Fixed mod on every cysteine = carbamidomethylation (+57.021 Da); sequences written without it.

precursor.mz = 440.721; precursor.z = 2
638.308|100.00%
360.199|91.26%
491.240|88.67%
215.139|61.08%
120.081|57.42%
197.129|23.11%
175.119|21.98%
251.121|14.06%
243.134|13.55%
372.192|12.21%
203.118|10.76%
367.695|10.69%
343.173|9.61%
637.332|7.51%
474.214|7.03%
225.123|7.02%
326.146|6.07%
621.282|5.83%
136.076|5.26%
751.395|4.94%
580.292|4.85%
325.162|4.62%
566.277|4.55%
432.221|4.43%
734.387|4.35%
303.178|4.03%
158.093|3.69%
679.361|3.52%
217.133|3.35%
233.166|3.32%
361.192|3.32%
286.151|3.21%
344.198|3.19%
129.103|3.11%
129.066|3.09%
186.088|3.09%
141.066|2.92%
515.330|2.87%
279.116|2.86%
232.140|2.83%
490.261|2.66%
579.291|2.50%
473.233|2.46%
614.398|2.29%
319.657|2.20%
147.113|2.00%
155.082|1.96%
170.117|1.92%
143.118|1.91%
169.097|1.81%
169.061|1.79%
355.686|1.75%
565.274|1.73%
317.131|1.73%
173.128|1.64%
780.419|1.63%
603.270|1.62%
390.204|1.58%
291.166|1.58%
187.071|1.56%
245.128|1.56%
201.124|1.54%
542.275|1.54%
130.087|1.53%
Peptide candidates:
1) ELFMGQR [almost certain]
PTMs: none | Molecular formula: C38H61N11O11S | Explained intensity: 77% | Bonds covered: 6 of 6 | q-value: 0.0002 | Precursor neutral mass: 879.427 Da | Order not fixed by the main ion series: none
What each peak is: imm. F = 120.081; y1-NH3 = 158.093; y1 = 175.119; internal GQ = 186.088; a2 = 215.139; b2-H2O = 225.123; b2 = 243.134; internal FM-CO = 251.121; internal FM = 279.116; y2-NH3 = 286.151; y2 = 303.178; internal MGQ = 317.131; y5(2+) = 319.657; y3-NH3 = 343.173; y3 = 360.199; b3-H2O = 372.192; b3 = 390.204; y4-H2O = 473.233; y4-NH3 = 474.214; y4 = 491.240; y5-NH3 = 621.282; y5 = 638.308; y6 = 751.395
Looks chimeric with: FPFQASGK, 2+, precursor 441.23. Ions: y1 = 147.113; b2 = 245.128; y3 = 291.166; y5 = 490.261; y6 = 637.332; y7 = 734.387

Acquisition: The sample was prepared from Moorella thermoacetica ATCC 39073. Sample conditions: strain: ATCC 39073. The proteins underwent trypsin digestion. The mass spectrometer used was Orbitrap Fusion Lumos, with HCD as the fragmentation method.